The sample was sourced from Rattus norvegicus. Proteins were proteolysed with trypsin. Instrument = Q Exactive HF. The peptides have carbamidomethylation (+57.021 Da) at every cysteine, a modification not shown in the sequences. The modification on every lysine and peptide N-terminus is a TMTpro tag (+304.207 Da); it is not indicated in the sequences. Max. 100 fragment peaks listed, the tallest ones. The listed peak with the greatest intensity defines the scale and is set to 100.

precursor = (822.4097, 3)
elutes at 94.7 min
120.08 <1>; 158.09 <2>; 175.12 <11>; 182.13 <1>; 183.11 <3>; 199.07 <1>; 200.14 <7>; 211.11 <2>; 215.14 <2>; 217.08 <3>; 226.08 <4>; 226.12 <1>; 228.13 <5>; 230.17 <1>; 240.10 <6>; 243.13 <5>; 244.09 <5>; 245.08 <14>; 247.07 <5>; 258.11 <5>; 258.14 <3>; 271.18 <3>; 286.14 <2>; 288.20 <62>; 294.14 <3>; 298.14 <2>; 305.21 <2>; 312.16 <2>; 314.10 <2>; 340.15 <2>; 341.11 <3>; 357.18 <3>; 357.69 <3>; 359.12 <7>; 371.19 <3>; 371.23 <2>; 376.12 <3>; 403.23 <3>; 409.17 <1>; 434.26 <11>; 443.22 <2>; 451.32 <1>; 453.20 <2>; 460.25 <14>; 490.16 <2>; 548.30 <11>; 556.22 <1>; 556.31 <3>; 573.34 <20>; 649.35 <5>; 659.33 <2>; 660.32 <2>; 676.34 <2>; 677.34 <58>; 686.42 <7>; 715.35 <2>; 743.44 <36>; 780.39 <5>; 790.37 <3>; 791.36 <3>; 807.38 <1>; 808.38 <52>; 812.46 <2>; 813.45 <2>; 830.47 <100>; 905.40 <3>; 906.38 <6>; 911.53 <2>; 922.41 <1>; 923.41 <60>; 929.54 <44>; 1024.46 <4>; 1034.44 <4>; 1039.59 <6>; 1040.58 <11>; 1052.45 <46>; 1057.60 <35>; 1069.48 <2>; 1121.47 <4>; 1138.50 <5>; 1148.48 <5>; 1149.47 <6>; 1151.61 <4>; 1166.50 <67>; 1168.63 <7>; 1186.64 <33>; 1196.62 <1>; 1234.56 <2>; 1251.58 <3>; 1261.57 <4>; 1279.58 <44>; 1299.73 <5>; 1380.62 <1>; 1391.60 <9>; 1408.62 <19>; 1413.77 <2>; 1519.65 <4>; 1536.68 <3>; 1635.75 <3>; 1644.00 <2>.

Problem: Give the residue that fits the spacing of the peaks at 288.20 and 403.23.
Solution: The spacing comes out at 115.03. That corresponds to asparagine (N) with deamidation, residue mass 115.03.

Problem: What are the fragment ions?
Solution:
  158.09 y1-NH3
  175.12 y1
  200.14 internal NL-CO
  215.14 internal LE-CO
  217.08 internal DE-CO
  226.08 internal NE-H2O
  228.13 internal NL
  240.10 internal EQ-H2O
  243.13 internal LE
  244.09 internal NE
  245.08 internal DE
  247.07 internal MD
  258.11 internal EQ
  258.14 internal SGI
  271.18 y2-NH3
  286.14 internal IGN[Deamidated]
  288.20 y2
  305.21 tag ion
  341.11 internal DEN-H2O
  357.18 internal ENL
  359.12 internal DEN
  371.19 internal LEQ
  371.23 internal SGII
  376.12 internal EMD
  403.23 y3
  434.26 b1
  443.22 y4-NH3
  460.25 y4
  490.16 internal NEMD
  548.30 b2
  556.31 y5-NH3
  573.34 y5
  649.35 a3
  659.33 b3-H2O
  660.32 b3-NH3
  677.34 b3
  686.42 y6
  743.44 y7
  780.39 a4
  790.37 b4-H2O
  791.36 b4-NH3
  808.38 b4
  812.46 y8-H2O
  813.45 y8-NH3
  830.47 y8
  905.40 b5-H2O
  906.38 b5-NH3
  911.53 y9-H2O
  923.41 b5
  929.54 y9
  1024.46 a6
  1034.44 b6-H2O
  1039.59 y10-H2O
  1040.58 y10-NH3
  1052.45 b6
  1057.60 y10
  1138.50 a7
  1148.48 b7-H2O
  1149.47 b7-NH3
  1166.50 b7
  1168.63 y11-H2O
  1186.64 y11
  1251.58 a8
  1261.57 b8-H2O
  1279.58 b8
  1299.73 y12
  1380.62 a9
  1391.60 b9-NH3
  1408.62 b9
  1413.77 y13
  1519.65 b10-NH3
  1536.68 b10
  1635.75 b11

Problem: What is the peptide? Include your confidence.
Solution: ENEMDENLEQVSGIIGN[Deamidated]LR (confidence 99%)

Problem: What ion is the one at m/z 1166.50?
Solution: The peak at m/z 1166.50 is the ion b7, which here means the first 7 residues (ENEMDEN), charge 1+.

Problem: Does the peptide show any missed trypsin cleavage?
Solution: Zero.

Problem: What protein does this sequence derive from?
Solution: Synaptosomal-associated protein 25 (Snap25, P60881), residues 143 to 161.